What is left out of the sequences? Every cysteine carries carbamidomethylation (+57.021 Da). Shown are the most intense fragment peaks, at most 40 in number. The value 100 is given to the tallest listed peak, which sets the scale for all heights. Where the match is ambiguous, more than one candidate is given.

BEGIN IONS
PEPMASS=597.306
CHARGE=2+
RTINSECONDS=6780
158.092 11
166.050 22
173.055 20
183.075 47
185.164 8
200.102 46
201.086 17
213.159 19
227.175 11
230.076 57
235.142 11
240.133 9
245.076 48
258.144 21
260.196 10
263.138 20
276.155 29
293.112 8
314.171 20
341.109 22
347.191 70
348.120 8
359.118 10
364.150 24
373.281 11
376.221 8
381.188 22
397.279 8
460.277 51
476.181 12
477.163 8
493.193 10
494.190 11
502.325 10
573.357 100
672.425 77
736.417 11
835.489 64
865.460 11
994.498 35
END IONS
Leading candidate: GGDEYVLLAEK - confident, 99%
Molecular formula: C53H84N12O19 | Theoretical neutral mass: 1192.5976 Da | Bonds covered: 7 of 10 | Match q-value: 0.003 | Neutral mass: 1192.597 Da | Order not shown by the fragments: G1-D3, E10-K11
Ions assigned:
ion	m/z
y5	573.357
y6	672.425
y3	347.191
y7	835.489
b3	230.076
y4	460.277
int DE	245.076
int AE-H2O	183.075
y2	276.155
b4-H2O	341.109
y2-H2O	258.144
int LAE	314.171
int YV	263.138
int GD	173.055
int VL	213.159
int AE	201.086
int LL	227.175
int YV-CO	235.142
b4	359.118
int VLLA	397.279
int EY	293.112
int YVL	376.221
int VL-CO	185.164

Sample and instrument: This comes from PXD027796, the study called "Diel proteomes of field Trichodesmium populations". Conditions of this sample: organism: Trichodesmium; material: colonies of mixed morphology; setting: open ocean surface, subtropical Atlantic; extract: SDS protein extract, tryptic digest. Proteins were cut into peptides with trypsin. Spectra were acquired on Q Exactive HF.